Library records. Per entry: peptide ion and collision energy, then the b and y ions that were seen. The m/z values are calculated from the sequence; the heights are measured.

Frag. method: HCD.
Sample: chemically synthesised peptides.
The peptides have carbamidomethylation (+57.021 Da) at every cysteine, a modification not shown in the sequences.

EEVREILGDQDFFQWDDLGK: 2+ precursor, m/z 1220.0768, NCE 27
```
* 1892.881/9.9 b15
* 1706.802/22.6 b14
* 1683.765/6.8 y14
* 1578.743/25.0 b13
* 1570.681/17.9 y13
* 1431.675/21.9 b12
* 1398.632/49.2 y11
* 1284.607/52.3 b11
* 1270.574/11.5 y10
* 1169.580/13.9 b10
* 1155.556/66.5 y19^2+
* 1155.547/66.5 y9
* 1147.024/9.4 b19^2+
* 1118.513/13.7 b18^2+
* 1091.034/82.4 y18^2+
* 1061.971/12.4 b17^2+
* 1041.521/100.0 b9
* 1008.479/16.4 y8
* 946.944/6.7 b15^2+
* 926.494/14.3 b8
* 869.473/49.9 b7
* 861.410/19.7 y7
* 756.389/26.9 b6
* 733.352/56.1 y6
* 643.305/9.2 b5
* 547.272/44.2 y5
* 514.262/7.8 b4
* 432.245/60.4 y4
* 317.218/90.4 y3
* 204.134/50.0 y2
* 147.113/9.3 y1
```

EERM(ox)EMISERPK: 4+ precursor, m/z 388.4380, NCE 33
```
* 729.425/14.0 y6
* 691.272/1.6 b5
* 616.341/100.0 y5
* 562.229/4.0 b4
* 529.309/18.7 y4
* 430.737/1.1 y7^2+
* 415.194/1.7 b3
* 400.267/12.8 y3
* 365.216/9.6 y6^2+
* 308.674/19.9 y5^2+
* 244.166/8.2 y2
* 147.113/13.9 y1
```

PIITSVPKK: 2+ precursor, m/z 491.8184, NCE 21
```
* 885.577/9.4 y8
* 836.524/3.0 b8
* 772.493/100.0 y7
* 659.409/36.4 y6
* 611.376/6.6 b6
* 558.361/8.8 y5
* 512.308/3.0 b5
* 471.329/4.0 y4
* 443.292/3.5 y8^2+
* 425.276/6.8 b4
* 386.750/2.6 y7^2+
* 372.261/14.2 y3
* 324.228/18.0 b3
* 211.144/54.9 b2
* 147.113/8.2 y1
```

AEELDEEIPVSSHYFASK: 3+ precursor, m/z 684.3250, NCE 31
```
* 1235.642/6.8 y11
* 1122.558/100.0 y10
* 1025.505/7.2 y9
* 990.465/1.6 y17^2+
* 926.437/24.2 y8
* 925.944/4.7 y16^2+
* 861.423/8.0 y15^2+
* 839.405/5.4 y7
* 804.881/12.3 y14^2+
* 752.373/4.4 y6
* 747.367/7.9 y13^2+
* 687.283/1.8 b6
* 682.846/4.1 y12^2+
* 618.325/15.9 y11^2+
* 615.314/6.5 y5
* 561.783/88.7 y10^2+
* 558.241/3.3 b5
* 513.256/2.8 y9^2+
* 463.722/4.6 y8^2+
* 452.250/6.5 y4
* 443.214/6.0 b4
* 330.130/42.5 b3
* 305.182/5.0 y3
* 234.145/7.1 y2
* 201.087/79.6 b2
* 147.113/9.5 y1
```

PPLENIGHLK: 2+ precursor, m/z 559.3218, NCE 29
```
* 1020.584/41.1 y9
* 971.531/13.6 b9
* 923.531/19.5 y8
* 858.447/36.2 b8
* 810.447/20.7 y7
* 721.388/14.8 b7
* 681.404/8.8 y6
* 664.366/6.9 b6
* 567.361/3.4 y5
* 551.282/4.8 b5
* 510.795/100.0 y9^2+
* 486.269/17.3 b9^2+
* 462.269/3.5 y8^2+
* 454.277/10.1 y4
* 437.239/5.5 b4
* 429.727/69.1 b8^2+
* 397.256/3.8 y3
* 308.197/1.7 b3
* 260.197/23.1 y2
* 195.113/3.8 b2
* 147.113/20.9 y1
```

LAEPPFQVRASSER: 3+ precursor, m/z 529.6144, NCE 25
```
* 737.376/19.9 y13^2+
* 701.857/36.0 y12^2+
* 637.336/100.0 y11^2+
* 588.810/22.9 y10^2+
* 549.263/0.3 y5
* 540.283/2.8 y9^2+
* 466.749/2.6 y8^2+
* 411.224/0.4 b4
* 402.720/2.7 y7^2+
* 353.186/1.7 y6^2+
* 314.171/7.7 b3
* 185.128/22.3 b2
* 175.119/0.8 y1
```

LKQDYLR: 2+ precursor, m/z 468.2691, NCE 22
```
* 822.447/2.4 y6
* 761.419/1.9 b6
* 694.352/100.0 y5
* 648.335/0.9 b5
* 566.293/18.4 y4
* 485.272/6.7 b4
* 451.266/12.7 y3
* 411.727/47.4 y6^2+
* 370.245/8.1 b3
* 347.680/1.5 y5^2+
* 288.203/1.8 y2
* 242.186/42.1 b2
* 175.119/4.5 y1
```

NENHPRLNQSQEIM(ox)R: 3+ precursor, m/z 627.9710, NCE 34
```
* 1134.557/1.1 y9
* 1021.473/1.2 y8
* 975.476/2.0 b8
* 907.430/1.3 y7
* 884.431/2.0 y14^2+
* 819.910/23.6 y13^2+
* 780.879/2.9 b13^2+
* 779.372/14.4 y6
* 762.889/25.9 y12^2+
* 724.337/8.2 b12^2+
* 694.359/100.0 y11^2+
* 692.340/6.8 y5
* 659.816/4.2 b11^2+
* 645.833/6.1 y10^2+
* 595.787/6.6 b10^2+
* 564.281/8.8 y4
* 552.271/4.7 b9^2+
* 495.195/15.2 b4
* 488.241/5.7 b8^2+
* 435.238/6.7 y3
* 431.220/1.6 b7^2+
* 374.678/3.0 b6^2+
* 358.136/7.2 b3
* 322.154/2.0 y2
* 244.093/29.5 b2
* 175.119/14.4 y1
```